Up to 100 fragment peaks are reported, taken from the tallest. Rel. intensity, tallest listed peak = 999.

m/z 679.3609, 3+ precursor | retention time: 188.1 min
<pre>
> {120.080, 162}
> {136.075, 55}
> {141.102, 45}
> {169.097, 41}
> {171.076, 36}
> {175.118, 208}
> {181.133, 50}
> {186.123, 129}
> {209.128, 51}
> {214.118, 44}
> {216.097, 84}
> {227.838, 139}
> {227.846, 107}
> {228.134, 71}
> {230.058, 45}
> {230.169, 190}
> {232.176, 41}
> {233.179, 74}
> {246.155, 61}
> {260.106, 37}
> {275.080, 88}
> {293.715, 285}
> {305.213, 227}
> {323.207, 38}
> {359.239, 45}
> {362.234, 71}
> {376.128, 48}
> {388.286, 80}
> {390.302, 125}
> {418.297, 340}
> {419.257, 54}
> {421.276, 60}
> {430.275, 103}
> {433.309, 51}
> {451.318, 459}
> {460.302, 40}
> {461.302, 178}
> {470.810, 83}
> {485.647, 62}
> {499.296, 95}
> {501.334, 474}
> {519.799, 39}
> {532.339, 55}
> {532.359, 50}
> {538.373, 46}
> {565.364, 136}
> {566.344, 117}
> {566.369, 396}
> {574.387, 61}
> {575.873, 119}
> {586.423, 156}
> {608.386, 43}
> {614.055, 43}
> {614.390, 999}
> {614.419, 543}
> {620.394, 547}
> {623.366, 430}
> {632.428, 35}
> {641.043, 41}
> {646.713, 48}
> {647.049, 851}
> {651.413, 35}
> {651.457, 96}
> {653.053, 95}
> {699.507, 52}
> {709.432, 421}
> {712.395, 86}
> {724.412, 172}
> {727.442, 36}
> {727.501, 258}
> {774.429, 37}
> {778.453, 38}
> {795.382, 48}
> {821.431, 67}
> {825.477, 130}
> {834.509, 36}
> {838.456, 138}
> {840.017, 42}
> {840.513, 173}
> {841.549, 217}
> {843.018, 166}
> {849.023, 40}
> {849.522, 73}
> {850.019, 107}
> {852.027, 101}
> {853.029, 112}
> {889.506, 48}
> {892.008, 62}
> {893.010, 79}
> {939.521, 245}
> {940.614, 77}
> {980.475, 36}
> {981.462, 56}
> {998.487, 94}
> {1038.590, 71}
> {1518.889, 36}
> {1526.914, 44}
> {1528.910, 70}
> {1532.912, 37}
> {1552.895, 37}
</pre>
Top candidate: [TMTpro]-LT[Phospho]ILNVC[Carbamidomethyl]NTGDK[TMTpro]
Match confidence: confident
Calculated mass: 2035.0670 Da; Matched intensity: 34%; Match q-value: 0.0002; From protein: Serine/threonine-protein kinase WNK2 (WNK2, Q9Y3S1); Position in protein: 1189-1200; Protein's organism: Homo sapiens; Precursor neutral mass: 2035.061 Da
Assigned peaks: 305.213 -> cleaved tag, 376.128 -> int. C[Carbamidomethyl]NT, 390.302 -> a1, 418.297 -> b1, 433.309 -> y1-H2O, 451.318 -> y1, 501.334 -> b2-H3PO4, 566.344 -> y2, 614.419 -> b3-H3PO4, 623.366 -> y3, 712.395 -> b3, 724.412 -> y4, 727.501 -> b4-H3PO4, 821.431 -> y5-NH3, 825.477 -> b4, 838.456 -> y5, 841.549 -> b5-H3PO4, 939.521 -> b5, 940.614 -> b6-H3PO4, 980.475 -> y6-H2O, 981.462 -> y6-NH3, 998.487 -> y6, 1038.590 -> b6

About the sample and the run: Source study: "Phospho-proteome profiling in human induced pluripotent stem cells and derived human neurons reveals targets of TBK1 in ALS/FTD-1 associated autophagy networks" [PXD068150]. Sample species: Homo sapiens. Recorded for this sample: method: TMTpro 18-plex, Orbitrap HCD MS2. Digestion of the proteins employed trypsin. The experiment used HCD for fragmentation.